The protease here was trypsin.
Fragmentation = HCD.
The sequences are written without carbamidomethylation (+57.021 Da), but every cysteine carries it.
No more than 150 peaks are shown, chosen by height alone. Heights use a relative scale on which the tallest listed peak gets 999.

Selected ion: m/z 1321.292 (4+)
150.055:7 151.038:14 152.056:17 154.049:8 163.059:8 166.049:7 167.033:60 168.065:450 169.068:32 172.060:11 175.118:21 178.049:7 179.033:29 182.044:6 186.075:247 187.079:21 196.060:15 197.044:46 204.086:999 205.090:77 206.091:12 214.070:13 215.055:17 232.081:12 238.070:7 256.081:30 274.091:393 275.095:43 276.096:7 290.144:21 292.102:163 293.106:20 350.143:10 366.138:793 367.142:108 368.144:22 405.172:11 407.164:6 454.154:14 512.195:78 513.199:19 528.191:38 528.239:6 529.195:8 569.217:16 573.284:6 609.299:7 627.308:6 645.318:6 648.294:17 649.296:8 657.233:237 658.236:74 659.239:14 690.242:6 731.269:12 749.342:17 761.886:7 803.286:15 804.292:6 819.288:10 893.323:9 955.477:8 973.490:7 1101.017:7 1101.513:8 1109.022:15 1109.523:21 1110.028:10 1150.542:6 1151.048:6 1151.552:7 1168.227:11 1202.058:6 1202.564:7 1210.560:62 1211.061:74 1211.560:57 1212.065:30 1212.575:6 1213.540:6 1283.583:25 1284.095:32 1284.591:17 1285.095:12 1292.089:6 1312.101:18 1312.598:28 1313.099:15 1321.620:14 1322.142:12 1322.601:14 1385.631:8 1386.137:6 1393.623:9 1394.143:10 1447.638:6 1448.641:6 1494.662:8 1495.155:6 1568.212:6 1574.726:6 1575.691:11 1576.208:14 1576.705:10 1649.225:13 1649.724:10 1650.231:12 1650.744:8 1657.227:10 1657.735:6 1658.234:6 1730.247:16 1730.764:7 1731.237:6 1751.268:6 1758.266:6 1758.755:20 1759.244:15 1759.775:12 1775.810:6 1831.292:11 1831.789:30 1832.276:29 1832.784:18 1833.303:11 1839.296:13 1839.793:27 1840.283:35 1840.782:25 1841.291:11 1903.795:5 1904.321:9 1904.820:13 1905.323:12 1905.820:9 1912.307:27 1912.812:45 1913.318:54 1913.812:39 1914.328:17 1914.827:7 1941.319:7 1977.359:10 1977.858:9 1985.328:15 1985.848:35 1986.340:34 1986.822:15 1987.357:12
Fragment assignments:
168.07  ox HexNAc-2H2O
169.07  ox HexNAc-2H2O isotope
175.12  y(1)
186.08  ox HexNAc-H2O
187.08  ox HexNAc-H2O isotope
204.09  ox HexNAc
205.09  ox HexNAc isotope
206.09  ox HexNAc 2nd isotope
274.09  ox NeuAc-H2O
275.10  ox NeuAc-H2O isotope
276.10  ox NeuAc-H2O 2nd isotope
290.14  y(2)
292.10  ox NeuAc
293.11  ox NeuAc isotope
366.14  ox HexHexNAc
367.14  ox HexHexNAc isotope
368.14  ox HexHexNAc 2nd isotope
405.17  y(3)
512.20  ox HexHexNAcFuc
513.20  ox HexHexNAcFuc isotope
528.19  ox Hex2HexNAc
529.20  ox Hex2HexNAc isotope
648.29  y(6)
649.30  y(6) isotope
657.23  ox HexHexNAcNeuAc
658.24  ox HexHexNAcNeuAc isotope
659.24  ox HexHexNAcNeuAc 2nd isotope
749.34  y(7)
1109.02  Y0^2+
1109.52  Y0^2+ isotope
1110.03  Y0^2+ 2nd isotope
1210.56  Y1^2+
1211.06  Y1^2+ isotope
1211.56  Y1^2+ 2nd isotope
1212.07  Y1^2+ 3rd isotope
1283.58  Y1+Fuc^2+
1284.10  Y1+Fuc^2+ isotope
1284.59  Y1+Fuc^2+ 2nd isotope
1285.10  Y1+Fuc^2+ 3rd isotope
1312.10  Y2^2+
1312.60  Y2^2+ isotope
1313.10  Y2^2+ 2nd isotope
Hits: {"SLGSGGSVSQLFSNFTGSVDDR carrying about 3065 Da of N-glycan of unsettled composition": 0.90}